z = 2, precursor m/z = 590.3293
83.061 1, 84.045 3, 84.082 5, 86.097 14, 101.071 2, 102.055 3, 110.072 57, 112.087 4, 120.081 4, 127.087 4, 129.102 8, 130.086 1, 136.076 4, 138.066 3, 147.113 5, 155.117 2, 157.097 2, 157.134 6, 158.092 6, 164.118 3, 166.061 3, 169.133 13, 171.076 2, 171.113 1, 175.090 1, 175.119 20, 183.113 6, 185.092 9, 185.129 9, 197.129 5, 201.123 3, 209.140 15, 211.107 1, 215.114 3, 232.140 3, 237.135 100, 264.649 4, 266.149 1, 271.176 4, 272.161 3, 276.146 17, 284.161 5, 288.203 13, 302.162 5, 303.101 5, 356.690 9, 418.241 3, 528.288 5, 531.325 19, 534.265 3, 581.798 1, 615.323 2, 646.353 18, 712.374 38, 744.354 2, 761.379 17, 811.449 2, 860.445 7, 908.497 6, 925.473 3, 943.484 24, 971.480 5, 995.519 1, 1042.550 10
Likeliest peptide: ALSPVPSPANAR (99%)
Precursor mass error: +2.8 ppm | Intensity explained: 23% | Bonds covered: 7 of 11 | Stretches of unproven order: A1-L2, P8-A11
Identified fragments: Imm-L/I at 86.097, Imm-R-NH3 at 112.087, a2 at 157.134, y1-NH3 at 158.092, y1 at 175.119, b2 at 185.129, int(SPV-H2O) at 266.149, b3 at 272.161, int(SPV) at 284.161, y7^2+ at 356.690, y5 at 528.288, y6 at 615.323, y7 at 712.374, y8 at 811.449, y9 at 908.497, y10 at 995.519

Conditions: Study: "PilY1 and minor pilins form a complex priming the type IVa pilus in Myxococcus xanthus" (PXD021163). The sample derives from Myxococcus xanthus DK 1622. The digesting enzyme was trypsin. MS/MS acquired on Q Exactive.